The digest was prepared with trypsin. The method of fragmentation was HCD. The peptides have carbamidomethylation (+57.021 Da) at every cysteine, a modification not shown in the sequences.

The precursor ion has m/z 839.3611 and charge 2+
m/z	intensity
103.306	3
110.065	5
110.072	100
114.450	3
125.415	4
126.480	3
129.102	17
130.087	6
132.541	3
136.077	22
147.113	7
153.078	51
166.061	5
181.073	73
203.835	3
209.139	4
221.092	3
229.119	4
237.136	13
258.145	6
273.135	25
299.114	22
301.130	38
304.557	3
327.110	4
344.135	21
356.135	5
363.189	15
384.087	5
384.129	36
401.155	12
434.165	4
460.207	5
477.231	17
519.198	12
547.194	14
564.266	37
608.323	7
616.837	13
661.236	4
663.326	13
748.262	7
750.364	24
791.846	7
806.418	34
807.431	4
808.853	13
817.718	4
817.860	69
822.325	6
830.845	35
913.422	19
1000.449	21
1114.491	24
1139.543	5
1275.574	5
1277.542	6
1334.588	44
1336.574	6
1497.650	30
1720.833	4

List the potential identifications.
[Carbamyl]-HYGYNSYSVSNSEK (confidence 0.99)

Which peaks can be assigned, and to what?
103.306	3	unknown
110.065	5	unknown
110.072	100	imm H
114.450	3	unknown
125.415	4	unknown
126.480	3	unknown
129.102	17	y1-H2O
130.087	6	y1-NH3
132.541	3	unknown
136.077	22	imm Y
147.113	7	y1
153.078	51	a1
166.061	5	unknown
181.073	73	b1
203.835	3	unknown
209.139	4	unknown
221.092	3	internal-YG
229.119	4	unknown
237.136	13	unknown
258.145	6	y2-H2O
273.135	25	unknown
299.114	22	unknown
301.130	38	unknown
304.557	3	unknown
327.110	4	unknown
344.135	21	b2
356.135	5	unknown
363.189	15	y3
384.087	5	unknown
384.129	36	unknown
401.155	12	b3
434.165	4	unknown
460.207	5	y4-NH3
477.231	17	y4
519.198	12	unknown
547.194	14	unknown
564.266	37	y5
608.323	7	unknown
616.837	13	unknown
661.236	4	b5-NH3
663.326	13	y6
748.262	7	b6-NH3
750.364	24	y7
791.846	7	unknown
806.418	34	unknown
807.431	4	unknown
808.853	13	unknown
817.718	4	unknown
817.860	69	unknown
822.325	6	unknown
830.845	35	p-NH3^2
913.422	19	y8
1000.449	21	y9
1114.491	24	y10
1139.543	5	unknown
1275.574	5	unknown
1277.542	6	y11
1334.588	44	y12
1336.574	6	unknown
1497.650	30	y13
1720.833	4	unknown

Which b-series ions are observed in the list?
b1, b2 and b3.